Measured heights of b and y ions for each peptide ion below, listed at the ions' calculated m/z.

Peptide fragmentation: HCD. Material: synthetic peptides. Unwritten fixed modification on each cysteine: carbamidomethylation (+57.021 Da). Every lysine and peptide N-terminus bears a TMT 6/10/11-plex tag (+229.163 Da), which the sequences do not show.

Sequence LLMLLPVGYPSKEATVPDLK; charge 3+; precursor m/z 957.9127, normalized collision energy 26
343.254/14.0% = b1+
376.276/7.0% = y1+
456.338/13.0% = b2+
489.360/43.0% = y2+
587.379/17.0% = b3+
700.463/31.0% = b4+
701.440/42.0% = y4+
729.950/3.0% = y9++
800.508/6.0% = y5+
813.547/73.0% = b5+
821.993/26.0% = y11++
886.051/7.0% = b12++
901.556/5.0% = y6+
903.524/4.0% = y12++
932.035/12.0% = y13++
950.573/13.0% = b13++
972.593/4.0% = y7+
981.569/3.0% = y14++
986.091/9.0% = b14++
1009.668/5.0% = b7+
1030.096/100.0% = y15++
1036.615/11.0% = b15++
1086.149/30.0% = b16++
1086.638/54.0% = y16++
1101.635/3.0% = y8+
1143.180/14.0% = y17++
1192.189/24.0% = b18++
1208.700/7.0% = y18++
1229.753/6.0% = b9+
1265.242/9.0% = y19++

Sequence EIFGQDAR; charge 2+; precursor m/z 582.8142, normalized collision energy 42
175.119/24.0% = y1+
246.156/100.0% = y2+
359.213/38.0% = b1+
361.183/2.0% = y3+
472.297/21.0% = b2+
546.263/3.0% = y5+
619.365/10.0% = b3+
676.387/6.0% = b4+
693.331/3.0% = y6+
804.445/3.0% = b5+
806.416/5.0% = y7+
919.472/7.0% = b6+

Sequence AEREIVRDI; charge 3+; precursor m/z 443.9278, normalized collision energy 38
132.102/8.3% = y1+
247.129/16.7% = y2+
293.679/41.7% = b3++
301.207/41.7% = b1+
358.200/41.7% = b4++
403.230/25.0% = y3+
414.742/50.0% = b5++
430.250/66.7% = b2+
450.767/25.0% = y7++
464.277/50.0% = b6++
502.298/100.0% = y4+
515.288/8.3% = y8++
615.382/41.7% = y5+
744.425/25.0% = y6+

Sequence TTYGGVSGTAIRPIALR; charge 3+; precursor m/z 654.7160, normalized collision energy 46
175.119/100.0% = y1+
285.192/2.0% = y5++
288.203/6.0% = y2+
331.218/26.0% = b1+
359.240/9.0% = y3+
363.243/1.0% = y6++
432.266/37.0% = b2+
455.303/3.0% = y8++
472.324/5.0% = y4+
505.827/1.0% = y9++
534.338/6.0% = y10++
569.377/52.0% = y5+
577.854/1.0% = y11++
595.329/17.0% = b3+
627.388/1.0% = y12++
652.350/29.0% = b4+
655.899/2.0% = y13++
684.410/5.0% = y14++
697.385/2.0% = b12++
709.372/75.0% = b5+
765.941/2.0% = y15++
802.454/2.0% = b14++
808.440/16.0% = b6+
816.465/3.0% = y16++
894.514/1.0% = b16++
895.472/6.0% = b7+
1053.541/5.0% = b9+
1124.578/2.0% = b10+
1154.700/2.0% = y11+
1530.875/1.0% = y15+